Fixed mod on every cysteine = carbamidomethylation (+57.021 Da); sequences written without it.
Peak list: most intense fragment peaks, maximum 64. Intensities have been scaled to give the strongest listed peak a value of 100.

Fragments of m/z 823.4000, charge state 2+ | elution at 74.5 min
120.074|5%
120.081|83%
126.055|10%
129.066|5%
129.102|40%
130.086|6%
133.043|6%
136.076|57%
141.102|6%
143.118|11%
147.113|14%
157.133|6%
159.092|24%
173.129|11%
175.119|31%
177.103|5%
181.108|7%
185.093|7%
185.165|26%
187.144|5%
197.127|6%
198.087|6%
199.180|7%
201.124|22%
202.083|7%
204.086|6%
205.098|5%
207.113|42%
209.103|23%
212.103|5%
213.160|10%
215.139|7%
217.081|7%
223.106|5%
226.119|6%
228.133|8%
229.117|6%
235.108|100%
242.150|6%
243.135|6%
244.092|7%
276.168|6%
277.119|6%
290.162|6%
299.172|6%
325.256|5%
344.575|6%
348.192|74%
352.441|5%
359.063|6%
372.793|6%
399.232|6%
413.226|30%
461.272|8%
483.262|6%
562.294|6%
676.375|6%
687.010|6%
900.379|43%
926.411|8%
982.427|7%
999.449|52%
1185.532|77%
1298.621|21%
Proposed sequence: SFLIWVNEEDHTR 99%
Formula: C74H108N20O23
Calculated monoisotopic mass: 1644.7896 Da
Error: -2.5 ppm
From protein: Creatine kinase U-type, mitochondrial (Ckmt1, P30275)
Protein positions: 258-270
Residues whose order the peaks leave open: S1-F2, N7-D10
Peak labels: 120.081 is imm F; 159.092 is imm W; 175.119 is y(1); 207.113 is a(2); 235.108 is b(2); 244.092 is int(NE); 276.168 is y(2); 348.192 is b(3); 413.226 is y(3); 461.272 is b(4); 900.379 is y(7); 982.427 is y(8)-NH3; 999.449 is y(8); 1185.532 is y(9); 1298.621 is y(10)

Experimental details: Sample origin: Mus musculus. The study examines diurnal variation of the mouse fecal metaproteome. Feces were collected at several time points of the day (T1–T3) on several days (D1–D3), apparently from several mice, and analysed by shotgun proteomics. The sample was digested using trypsin. Recorded on Q Exactive.